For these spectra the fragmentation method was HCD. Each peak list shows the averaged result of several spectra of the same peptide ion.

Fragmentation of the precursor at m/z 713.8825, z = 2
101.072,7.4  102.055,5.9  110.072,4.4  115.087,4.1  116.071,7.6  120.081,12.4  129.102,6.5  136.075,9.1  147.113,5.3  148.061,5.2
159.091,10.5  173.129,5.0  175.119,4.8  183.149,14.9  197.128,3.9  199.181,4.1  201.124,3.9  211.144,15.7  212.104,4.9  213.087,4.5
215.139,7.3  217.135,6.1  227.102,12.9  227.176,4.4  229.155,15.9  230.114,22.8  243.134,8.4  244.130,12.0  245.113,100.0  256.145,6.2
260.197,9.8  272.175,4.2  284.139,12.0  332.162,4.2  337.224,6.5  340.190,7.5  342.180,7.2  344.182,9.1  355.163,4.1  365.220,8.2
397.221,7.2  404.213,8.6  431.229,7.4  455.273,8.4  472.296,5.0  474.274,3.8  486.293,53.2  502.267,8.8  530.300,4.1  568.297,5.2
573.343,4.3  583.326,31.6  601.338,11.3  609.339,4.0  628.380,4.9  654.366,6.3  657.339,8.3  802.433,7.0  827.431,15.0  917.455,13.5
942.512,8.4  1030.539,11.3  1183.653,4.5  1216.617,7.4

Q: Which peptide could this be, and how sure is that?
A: {"LPWIDGLLDAGEK": "near certain"}

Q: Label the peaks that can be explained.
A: {"102.055": "immonium E", "129.102": "y1-H2O", "147.113": "y1", "159.091": "immonium W", "183.149": "a2", "211.144": "b2", "397.221": "b3", "404.213": "y4", "657.339": "y12++", "802.433": "y8", "917.455": "y9", "1030.539": "y10", "1216.617": "y11"}